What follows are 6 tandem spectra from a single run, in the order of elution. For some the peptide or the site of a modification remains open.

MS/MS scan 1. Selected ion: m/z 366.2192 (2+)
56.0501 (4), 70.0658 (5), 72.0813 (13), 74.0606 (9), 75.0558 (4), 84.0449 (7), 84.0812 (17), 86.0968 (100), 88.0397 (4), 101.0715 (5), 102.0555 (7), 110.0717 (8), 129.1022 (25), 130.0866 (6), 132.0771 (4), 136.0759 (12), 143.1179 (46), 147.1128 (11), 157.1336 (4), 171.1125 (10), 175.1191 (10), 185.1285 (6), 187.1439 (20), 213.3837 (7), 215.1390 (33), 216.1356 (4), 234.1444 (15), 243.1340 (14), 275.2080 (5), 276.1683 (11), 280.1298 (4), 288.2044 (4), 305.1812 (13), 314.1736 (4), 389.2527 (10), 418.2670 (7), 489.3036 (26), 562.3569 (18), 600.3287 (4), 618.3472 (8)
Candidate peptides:
* LEALASK, probability 98%
Precursor mass error: +1.8 ppm
Backbone bonds with an ion: 6 of 6
Annotated peaks: immonium E-H2O 84.0449; immonium K-NH3 84.0812; immonium L/I 86.0968; immonium E 102.0555; y1-H2O 129.1022; y1-NH3 130.0866; y1 147.1128; AL-CO internal 157.1336; AL internal 185.1285; a2 215.1390; y2-H2O 216.1356; y2 234.1444; b2 243.1340; y3 305.1812; b3 314.1736; y4 418.2670; y5 489.3036; y6-H2O 600.3287; y6 618.3472

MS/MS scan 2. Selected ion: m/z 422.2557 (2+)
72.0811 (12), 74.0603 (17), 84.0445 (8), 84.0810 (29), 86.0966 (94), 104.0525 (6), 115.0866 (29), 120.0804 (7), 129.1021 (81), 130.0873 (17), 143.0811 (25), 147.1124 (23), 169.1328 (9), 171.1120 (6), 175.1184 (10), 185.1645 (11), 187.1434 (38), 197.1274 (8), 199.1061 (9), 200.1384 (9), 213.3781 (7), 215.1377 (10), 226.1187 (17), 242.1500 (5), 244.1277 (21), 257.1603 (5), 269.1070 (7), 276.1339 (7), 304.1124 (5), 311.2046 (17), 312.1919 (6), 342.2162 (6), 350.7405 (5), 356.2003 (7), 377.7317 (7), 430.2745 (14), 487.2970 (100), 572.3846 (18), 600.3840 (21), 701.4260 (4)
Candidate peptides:
* AATIGGVVR, probability 90%
Precursor mass error: -0.7 ppm
Backbone bonds with an ion: 5 of 8
Annotated peaks: immonium V 72.0811; immonium T 74.0603; immonium L/I 86.0966; a2 115.0866; b2 143.0811; IG internal 171.1120; y1 175.1184; TI-CO internal 187.1434; TI-H2O internal 197.1274; TI internal 215.1377; b3-H2O 226.1187; b3 244.1277; y2-NH3 257.1603; y7-H2O++ 342.2162; y8-H2O++ 377.7317; y4 430.2745; y5 487.2970; y6 600.3840; y7 701.4260

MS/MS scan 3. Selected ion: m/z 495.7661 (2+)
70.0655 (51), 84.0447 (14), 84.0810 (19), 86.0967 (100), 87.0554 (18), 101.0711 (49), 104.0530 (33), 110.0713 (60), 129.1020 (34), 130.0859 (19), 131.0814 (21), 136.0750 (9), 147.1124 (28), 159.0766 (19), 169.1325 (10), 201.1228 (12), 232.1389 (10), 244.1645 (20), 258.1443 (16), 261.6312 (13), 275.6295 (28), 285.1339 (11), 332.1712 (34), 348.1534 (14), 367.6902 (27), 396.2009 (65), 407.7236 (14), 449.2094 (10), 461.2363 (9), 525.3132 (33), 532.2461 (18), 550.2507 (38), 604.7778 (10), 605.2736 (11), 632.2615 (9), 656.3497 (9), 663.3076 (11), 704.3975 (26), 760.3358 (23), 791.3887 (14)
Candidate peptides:
* SAQPSYLPK, probability 65%
* anything else, probability 35%
Annotated peaks: immonium P 70.0655; immonium Q-NH3 84.0447; immonium K-NH3 84.0810; immonium L/I 86.0967; immonium Q 101.0711; y1-H2O 129.1020; y1-NH3 130.0859; a2 131.0814; immonium Y 136.0750; y1 147.1124; b2 159.0766; y2 244.1645; PSY internal 348.1534; y7-H2O++ 407.7236; PSYL internal 461.2363; y6 704.3975

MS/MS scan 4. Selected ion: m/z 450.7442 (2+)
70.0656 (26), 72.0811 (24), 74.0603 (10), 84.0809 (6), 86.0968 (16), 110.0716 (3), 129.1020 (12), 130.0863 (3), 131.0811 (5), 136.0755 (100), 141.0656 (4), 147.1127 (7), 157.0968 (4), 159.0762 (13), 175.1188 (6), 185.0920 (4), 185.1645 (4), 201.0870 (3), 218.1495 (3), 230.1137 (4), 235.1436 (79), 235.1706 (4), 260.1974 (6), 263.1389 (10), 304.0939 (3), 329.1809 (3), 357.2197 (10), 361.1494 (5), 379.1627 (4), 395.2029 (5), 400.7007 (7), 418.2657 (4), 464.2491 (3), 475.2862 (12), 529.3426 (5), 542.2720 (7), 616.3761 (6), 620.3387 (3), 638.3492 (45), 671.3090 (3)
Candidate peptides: unknown

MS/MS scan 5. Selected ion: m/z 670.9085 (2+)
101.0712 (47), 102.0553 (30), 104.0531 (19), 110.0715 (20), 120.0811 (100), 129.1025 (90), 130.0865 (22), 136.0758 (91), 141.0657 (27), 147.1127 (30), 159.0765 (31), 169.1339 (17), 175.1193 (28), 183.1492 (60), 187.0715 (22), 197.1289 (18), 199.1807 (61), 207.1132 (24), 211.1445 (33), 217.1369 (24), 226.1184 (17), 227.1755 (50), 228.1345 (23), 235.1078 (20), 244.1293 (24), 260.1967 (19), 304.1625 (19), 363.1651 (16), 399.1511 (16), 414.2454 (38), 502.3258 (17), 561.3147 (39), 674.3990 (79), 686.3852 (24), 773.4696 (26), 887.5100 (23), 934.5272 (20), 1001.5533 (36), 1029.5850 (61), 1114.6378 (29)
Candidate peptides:
* LILNNVLFPAAR, probability 99%
Precursor mass error: +3.6 ppm
Backbone bonds with an ion: 8 of 11
Annotated peaks: immonium F 120.0811; y1 175.1193; a2 199.1807; b2 227.1755; y4 414.2454; y5 561.3147; y6 674.3990; y7 773.4696; y8 887.5100; y9 1001.5533; y10 1114.6378

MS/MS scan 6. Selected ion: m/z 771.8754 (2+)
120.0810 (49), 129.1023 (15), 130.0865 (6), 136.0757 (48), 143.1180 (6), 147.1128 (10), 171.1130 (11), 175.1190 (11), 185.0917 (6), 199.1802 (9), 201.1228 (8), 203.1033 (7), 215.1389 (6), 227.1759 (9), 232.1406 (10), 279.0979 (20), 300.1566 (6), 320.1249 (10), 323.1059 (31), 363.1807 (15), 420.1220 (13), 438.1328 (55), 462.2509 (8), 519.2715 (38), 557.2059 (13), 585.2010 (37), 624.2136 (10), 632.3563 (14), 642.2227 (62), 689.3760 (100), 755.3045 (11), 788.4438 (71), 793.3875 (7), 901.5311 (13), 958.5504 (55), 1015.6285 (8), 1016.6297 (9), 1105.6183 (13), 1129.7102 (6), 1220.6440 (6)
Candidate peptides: no peptide assigned

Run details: The sample comes from Maribacter sp. MAR_2009_72. Sample details: strain: MAR_2009_72 (DSM 29384); material: cells; medium: HaHa_100V with 0.3 g/L casamino acids; treatment: galactose; dose: 2 g/L; time: harvest at OD600 0.25. Digestion was done with trypsin. Instrument and fragmentation method: Q Exactive HF, HCD.